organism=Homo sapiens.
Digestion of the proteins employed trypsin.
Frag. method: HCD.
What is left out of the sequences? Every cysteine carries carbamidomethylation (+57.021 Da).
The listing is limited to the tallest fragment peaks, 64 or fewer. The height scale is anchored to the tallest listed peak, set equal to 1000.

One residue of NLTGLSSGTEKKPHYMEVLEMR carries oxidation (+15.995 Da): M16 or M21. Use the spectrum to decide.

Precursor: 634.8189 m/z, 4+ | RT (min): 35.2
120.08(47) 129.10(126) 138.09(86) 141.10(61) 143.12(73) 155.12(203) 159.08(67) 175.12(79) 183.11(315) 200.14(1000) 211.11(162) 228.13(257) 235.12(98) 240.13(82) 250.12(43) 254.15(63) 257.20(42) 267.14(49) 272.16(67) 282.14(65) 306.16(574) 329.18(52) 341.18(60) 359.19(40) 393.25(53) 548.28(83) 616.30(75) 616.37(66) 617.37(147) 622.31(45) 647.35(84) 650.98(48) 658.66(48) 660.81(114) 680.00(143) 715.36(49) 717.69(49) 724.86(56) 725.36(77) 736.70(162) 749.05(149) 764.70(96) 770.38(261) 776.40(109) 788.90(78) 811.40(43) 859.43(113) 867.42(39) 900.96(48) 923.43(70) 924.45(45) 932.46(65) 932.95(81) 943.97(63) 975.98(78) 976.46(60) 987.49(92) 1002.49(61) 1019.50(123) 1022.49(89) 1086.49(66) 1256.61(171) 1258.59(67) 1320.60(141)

Putting the modification on M16 matches y2+ at 306.16, y5+ at 647.35 and y6+ at 776.40; putting it on M21 does not. M16 is the modified position, so the peptide reads NLTGLSSGTEKKPHYM(ox)EVLEMR.

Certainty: confident
Fragment matches: [(159.08, "internal-TG"), (175.12, "y1+"), (200.14, "a2+"), (211.11, "b2-NH3+"), (228.13, "b2+"), (235.12, "internal-PH"), (254.15, "internal-LTG-H2O"), (257.20, "internal-KK"), (272.16, "internal-LTG"), (306.16, "y2+"), (329.18, "b3+"), (341.18, "internal-TEK-H2O"), (359.19, "internal-TEK"), (548.28, "y4+"), (647.35, "y5+"), (650.98, "y16+++"), (660.81, "y10++"), (680.00, "y17+++"), (717.69, "y18+++"), (724.86, "y11++"), (725.36, "y11++ M+1"), (736.70, "y19+++"), (770.38, "y20+++"), (776.40, "y6+"), (788.90, "y12++"), (859.43, "y7-CH4SO+"), (923.43, "y7+"), (932.46, "y15++"), (943.97, "y16-CH4SO++"), (975.98, "y16++"), (987.49, "y17-CH4SO++"), (1019.50, "y17++"), (1022.49, "y8-CH4SO+"), (1086.49, "y8+"), (1256.61, "y10-CH4SO+"), (1320.60, "y10+")]